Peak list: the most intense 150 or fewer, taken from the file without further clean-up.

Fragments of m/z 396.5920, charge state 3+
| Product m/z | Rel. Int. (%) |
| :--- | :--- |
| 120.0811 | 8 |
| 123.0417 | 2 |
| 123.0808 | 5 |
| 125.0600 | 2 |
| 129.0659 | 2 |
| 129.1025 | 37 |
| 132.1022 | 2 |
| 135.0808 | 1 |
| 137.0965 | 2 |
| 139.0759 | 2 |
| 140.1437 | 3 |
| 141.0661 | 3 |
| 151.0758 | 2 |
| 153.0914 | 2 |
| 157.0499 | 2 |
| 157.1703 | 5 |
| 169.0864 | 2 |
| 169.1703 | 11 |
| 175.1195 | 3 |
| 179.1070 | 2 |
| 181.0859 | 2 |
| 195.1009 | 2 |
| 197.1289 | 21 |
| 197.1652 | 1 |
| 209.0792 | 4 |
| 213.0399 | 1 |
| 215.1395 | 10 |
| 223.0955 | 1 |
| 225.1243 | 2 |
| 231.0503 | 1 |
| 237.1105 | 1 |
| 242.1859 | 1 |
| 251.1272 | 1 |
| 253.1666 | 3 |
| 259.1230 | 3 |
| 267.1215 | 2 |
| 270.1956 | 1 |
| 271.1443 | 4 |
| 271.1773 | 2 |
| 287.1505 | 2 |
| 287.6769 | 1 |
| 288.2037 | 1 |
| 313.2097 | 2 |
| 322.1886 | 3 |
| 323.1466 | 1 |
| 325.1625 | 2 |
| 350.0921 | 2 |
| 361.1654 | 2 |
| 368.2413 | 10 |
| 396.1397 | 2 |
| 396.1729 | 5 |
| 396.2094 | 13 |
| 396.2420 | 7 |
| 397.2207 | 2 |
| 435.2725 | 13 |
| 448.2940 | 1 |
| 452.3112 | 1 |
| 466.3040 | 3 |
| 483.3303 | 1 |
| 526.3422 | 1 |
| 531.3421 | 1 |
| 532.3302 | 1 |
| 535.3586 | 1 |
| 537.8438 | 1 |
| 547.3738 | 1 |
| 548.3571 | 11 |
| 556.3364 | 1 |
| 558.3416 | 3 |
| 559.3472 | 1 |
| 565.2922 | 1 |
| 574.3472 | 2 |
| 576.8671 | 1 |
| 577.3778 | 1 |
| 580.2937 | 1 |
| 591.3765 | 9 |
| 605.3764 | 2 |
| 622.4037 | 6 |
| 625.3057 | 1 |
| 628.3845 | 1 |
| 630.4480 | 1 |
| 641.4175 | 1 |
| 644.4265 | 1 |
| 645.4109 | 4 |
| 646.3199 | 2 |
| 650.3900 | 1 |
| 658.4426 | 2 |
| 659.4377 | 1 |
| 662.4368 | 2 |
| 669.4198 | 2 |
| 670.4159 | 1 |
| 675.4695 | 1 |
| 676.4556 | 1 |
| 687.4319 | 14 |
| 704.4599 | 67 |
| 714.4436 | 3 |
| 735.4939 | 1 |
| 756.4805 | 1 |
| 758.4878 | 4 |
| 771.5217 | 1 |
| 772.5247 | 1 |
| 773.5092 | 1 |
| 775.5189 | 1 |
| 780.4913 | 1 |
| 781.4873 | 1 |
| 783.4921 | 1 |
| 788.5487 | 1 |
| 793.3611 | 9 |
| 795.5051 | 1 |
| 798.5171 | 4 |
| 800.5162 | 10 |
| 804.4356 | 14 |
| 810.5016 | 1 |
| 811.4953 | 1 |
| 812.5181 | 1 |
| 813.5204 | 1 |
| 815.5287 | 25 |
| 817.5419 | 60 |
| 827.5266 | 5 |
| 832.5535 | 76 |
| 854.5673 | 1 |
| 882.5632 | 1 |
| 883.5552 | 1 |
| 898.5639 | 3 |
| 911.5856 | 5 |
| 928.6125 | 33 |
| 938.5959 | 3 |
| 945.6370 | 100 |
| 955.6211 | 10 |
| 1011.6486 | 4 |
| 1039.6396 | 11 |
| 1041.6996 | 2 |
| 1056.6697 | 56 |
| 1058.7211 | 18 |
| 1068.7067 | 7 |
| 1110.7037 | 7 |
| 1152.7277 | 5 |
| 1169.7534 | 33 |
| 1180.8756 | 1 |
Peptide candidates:
1) ELKLRIFRL (firm)
Mods: none
Formula: C56H98N16O12
Calculated monoisotopic mass: 1186.7550 Da
Mass error: -0.7 ppm
Intensity explained: 49%
Bond coverage: 8 of 8
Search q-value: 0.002
Protein match: F-box only protein 7 (FBXO7, Q9Y3I1)
Protein positions: 338-346
Neutral mass: 1186.754 Da
Order taken from the database: none
Labelled peaks: 120.08 [F immonium], 132.10 [y1+], 215.14 [a2+], 225.12 [b2-H2O+], 242.19 [LK internal], 270.20 [y2-H2O+], 271.18 [y2-NH3+], 288.20 [y2+], 435.27 [y3+], 466.30 [b4-H2O+], 548.36 [y4+], 622.40 [b5-H2O+], 687.43 [y5-NH3+], 704.46 [y5+], 735.49 [b6-H2O+], 800.52 [y6-NH3+], 817.54 [y6+], 882.56 [b7-H2O+], 928.61 [y7-NH3+], 945.64 [y7+], 1039.64 [b8-NH3+], 1041.70 [y8-NH3+], 1056.67 [b8+], 1058.72 [y8+]

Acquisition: Sample from Homo sapiens. The peptides were analyzed without enzymatic digestion. Source instrument: orbitrap.